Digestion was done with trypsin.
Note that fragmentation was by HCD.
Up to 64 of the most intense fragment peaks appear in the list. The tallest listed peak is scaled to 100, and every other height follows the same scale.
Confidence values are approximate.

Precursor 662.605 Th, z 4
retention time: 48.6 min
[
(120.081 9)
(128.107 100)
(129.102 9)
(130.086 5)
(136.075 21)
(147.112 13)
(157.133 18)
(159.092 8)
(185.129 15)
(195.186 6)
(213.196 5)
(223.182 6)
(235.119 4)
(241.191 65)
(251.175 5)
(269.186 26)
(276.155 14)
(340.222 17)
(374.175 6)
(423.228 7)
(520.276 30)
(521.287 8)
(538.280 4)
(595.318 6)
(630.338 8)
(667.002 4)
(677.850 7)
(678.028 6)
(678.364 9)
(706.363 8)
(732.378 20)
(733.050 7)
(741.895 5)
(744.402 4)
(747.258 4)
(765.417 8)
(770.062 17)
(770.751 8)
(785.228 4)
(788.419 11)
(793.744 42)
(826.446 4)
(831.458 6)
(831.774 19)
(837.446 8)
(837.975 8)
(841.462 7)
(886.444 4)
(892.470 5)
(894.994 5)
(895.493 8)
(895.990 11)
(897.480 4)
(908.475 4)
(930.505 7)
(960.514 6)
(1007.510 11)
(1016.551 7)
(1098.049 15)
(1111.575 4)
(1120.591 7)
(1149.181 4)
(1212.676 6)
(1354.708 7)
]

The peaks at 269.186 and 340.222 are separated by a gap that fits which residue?
The gap comes to 71.036. The residue that fits is alanine (A), residue mass 71.037.

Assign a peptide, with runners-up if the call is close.
[+42.0106]-LLALYNQGHIKPHIDSVWPFEK
Match confidence: confident

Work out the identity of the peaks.
y1 (147.112); y2 (276.155); y3 (423.228); y4 (520.276); y5 (706.363); y7 (892.470); y11(2+) (677.850); y12(2+) (741.895); y17(3+) (678.028); y18(2+) (1098.049); y18(3+) (732.378); y19(3+) (770.062); y20(3+) (793.744); b2 (269.186); b3 (340.222); y1-H2O (129.102); y1-NH3 (130.086); y17-H2O(2+) (1007.510); b2-H2O (251.175); b7-NH3 (841.462); b8-H2O (897.480); a1 (128.107); a2 (241.191); internal-LA-CO (157.133); internal-LA (185.129); internal-PH (235.119); imm F (120.081); imm Y (136.075); imm W (159.092); y17(3+) M+1 (678.364)

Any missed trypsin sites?
Missed cleavages: none.